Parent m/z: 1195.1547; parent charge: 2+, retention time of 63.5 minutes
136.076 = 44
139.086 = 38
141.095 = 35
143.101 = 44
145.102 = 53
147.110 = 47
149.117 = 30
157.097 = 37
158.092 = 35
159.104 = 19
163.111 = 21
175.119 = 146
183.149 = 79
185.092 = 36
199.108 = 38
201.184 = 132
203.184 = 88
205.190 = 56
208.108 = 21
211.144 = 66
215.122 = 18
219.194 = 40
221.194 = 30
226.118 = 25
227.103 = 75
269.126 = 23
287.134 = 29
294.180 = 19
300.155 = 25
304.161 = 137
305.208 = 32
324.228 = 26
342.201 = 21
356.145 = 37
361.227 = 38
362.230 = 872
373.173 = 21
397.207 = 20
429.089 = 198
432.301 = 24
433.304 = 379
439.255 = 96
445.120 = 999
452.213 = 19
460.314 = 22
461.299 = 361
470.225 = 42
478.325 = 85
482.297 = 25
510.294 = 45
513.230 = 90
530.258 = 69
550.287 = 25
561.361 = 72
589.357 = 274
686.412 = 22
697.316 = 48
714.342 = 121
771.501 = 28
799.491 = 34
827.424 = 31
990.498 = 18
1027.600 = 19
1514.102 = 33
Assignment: (itraq8)-GVQPLLDAVTTYLPSPEER [very likely]
Modifications: an iTRAQ 8-plex tag on the N-terminus
Elemental formula: C100[13C]7H173N26[15N]O34
Monoisotopic mass: 2388.2843 Da
Intensity explained: 60%
Cleavages seen: 12 of 18
From protein: Ribosome-releasing factor 2, mitochondrial (Gfm2, Q5BJP6)
Protein positions: 337-355
Observed mass: 2388.295 Da
What each peak is:
- Y immonium, 136.076
- int PS-CO, 157.097
- y_1-NH3, 158.092
- y_1, 175.119
- int PL-CO, 183.149
- int PS, 185.092
- int PE-CO, 199.108
- int PL, 211.144
- int QP, 226.118
- int PE, 227.103
- y_2-NH3, 287.134
- int LDA, 300.155
- y_2, 304.161
- cleaved tag, 305.208
- int PLL, 324.228
- int LLD, 342.201
- int PEE, 356.145
- b_1, 362.230
- a_2, 433.304
- int PLLD, 439.255
- b_2, 461.299
- int PLLDA, 510.294
- y_4-NH3, 513.230
- y_4, 530.258
- a_3, 561.361
- b_3, 589.357
- b_4, 686.412
- y_6-NH3, 697.316
- y_6, 714.342
- a_5, 771.501
- b_5, 799.491
- y_7, 827.424
- y_8, 990.498
- b_7, 1027.600

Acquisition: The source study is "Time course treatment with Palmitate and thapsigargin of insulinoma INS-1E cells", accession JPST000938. Sampled organism(s): Rattus rattus. Experimental condition: material: INS-1E insulinoma cells; strain: INS-1E. The digestion used trypsin. Instrument: LTQ Orbitrap Velos (fragmentation by HCD).